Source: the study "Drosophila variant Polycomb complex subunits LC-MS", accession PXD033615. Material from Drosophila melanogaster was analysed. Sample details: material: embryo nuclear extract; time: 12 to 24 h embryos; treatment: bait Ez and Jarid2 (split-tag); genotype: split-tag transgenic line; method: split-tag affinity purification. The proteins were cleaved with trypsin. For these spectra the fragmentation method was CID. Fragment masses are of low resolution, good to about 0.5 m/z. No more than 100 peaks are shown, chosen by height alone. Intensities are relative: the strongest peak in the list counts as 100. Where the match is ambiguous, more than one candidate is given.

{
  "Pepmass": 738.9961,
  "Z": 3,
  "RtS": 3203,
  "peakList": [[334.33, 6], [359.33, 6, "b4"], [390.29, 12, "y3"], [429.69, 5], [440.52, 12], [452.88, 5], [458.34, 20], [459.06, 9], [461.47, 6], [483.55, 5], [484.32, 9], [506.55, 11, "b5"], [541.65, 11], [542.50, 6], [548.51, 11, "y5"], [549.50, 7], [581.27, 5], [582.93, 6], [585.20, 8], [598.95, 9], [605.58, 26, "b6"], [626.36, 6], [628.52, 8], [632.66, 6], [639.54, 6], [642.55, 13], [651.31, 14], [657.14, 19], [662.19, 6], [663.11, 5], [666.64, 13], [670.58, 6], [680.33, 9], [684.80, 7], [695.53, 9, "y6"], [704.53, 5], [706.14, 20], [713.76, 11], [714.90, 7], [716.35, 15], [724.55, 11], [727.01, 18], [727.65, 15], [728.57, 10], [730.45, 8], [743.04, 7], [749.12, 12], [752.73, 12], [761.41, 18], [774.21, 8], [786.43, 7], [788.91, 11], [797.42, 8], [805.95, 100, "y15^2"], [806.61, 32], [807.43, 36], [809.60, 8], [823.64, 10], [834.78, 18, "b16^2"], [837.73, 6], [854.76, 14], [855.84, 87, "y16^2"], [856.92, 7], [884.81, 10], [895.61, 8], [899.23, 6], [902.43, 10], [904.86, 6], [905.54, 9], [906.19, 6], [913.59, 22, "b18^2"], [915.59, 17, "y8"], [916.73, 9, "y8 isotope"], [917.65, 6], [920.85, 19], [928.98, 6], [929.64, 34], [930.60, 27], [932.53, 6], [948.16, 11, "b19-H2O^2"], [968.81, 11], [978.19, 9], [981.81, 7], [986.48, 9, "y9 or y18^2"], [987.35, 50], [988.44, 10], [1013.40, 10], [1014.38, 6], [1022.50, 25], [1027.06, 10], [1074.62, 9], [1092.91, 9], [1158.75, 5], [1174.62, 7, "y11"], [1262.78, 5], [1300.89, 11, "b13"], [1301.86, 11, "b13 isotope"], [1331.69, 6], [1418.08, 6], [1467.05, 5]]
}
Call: GDADFVDAIHTSAYGM(+15.99)GTSQR (99%)
Modifications: oxidation on M16
Matched intensity: 29%
Bonds covered: 8 of 20
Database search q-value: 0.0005
Precursor neutral mass: 2213.966 Da
Residues the ladder does not order: G1-D4, D7-H10, T11-A13, Y14-G15, G17-T18, S19-R21